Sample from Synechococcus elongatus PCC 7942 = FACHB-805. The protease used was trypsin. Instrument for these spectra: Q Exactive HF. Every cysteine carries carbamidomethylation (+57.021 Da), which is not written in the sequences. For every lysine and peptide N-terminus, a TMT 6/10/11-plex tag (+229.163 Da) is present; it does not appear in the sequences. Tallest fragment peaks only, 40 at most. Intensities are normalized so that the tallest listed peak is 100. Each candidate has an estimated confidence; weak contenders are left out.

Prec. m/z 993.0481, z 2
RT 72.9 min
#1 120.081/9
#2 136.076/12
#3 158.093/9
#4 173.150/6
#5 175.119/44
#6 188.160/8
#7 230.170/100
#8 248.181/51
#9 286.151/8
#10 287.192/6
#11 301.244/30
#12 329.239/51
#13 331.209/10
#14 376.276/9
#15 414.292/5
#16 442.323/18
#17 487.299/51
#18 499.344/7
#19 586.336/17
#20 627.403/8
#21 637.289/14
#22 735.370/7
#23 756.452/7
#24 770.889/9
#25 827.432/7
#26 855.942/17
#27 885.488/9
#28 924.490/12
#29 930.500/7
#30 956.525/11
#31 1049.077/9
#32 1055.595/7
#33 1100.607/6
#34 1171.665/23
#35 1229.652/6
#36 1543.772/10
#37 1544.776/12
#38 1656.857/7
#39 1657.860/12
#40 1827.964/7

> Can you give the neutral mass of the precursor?
Neutral mass: 1984.082 Da; formula: (m/z − 1.00728) × 2.

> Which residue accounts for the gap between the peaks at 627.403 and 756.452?
With a residue mass of 129.043, glutamate (E) matches the gap of 129.049.

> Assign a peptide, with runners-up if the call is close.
{"VIGQEEAVSAVADAIQR": "very strong, 99%"}

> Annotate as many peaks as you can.
230.170: cleaved tag | 487.299: y4 | 329.239: b1 | 175.119: y1 | 301.244: a1 | 442.323: b2 | 1544.776: y15 iso1 | 1657.860: y16 iso1 | 956.525: b7 | 1543.772: y15 | 158.093: y1-NH3 | 885.488: b6 | 286.151: y2-NH3 | 627.403: b4 | 499.344: b3 | 930.500: y9 | 1656.857: y16 | 756.452: b5 | 735.370: y14-NH3²⁺ | 1055.595: b8 | 1100.607: y11 | 1229.652: y12

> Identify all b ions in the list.
b1, b2, b3, b4, b5, b6, b7 and b8.

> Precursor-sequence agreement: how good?
The theoretical value, m/z 993.0469, yields a relative error of +1.2 ppm.

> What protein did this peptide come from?
Chaperone protein ClpB 1 (clpB1, P53533), residues 576 to 592; it is shared, with other genes numbering 1.

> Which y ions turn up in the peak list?
y1, y4, y9, y11, y12, y15 and y16.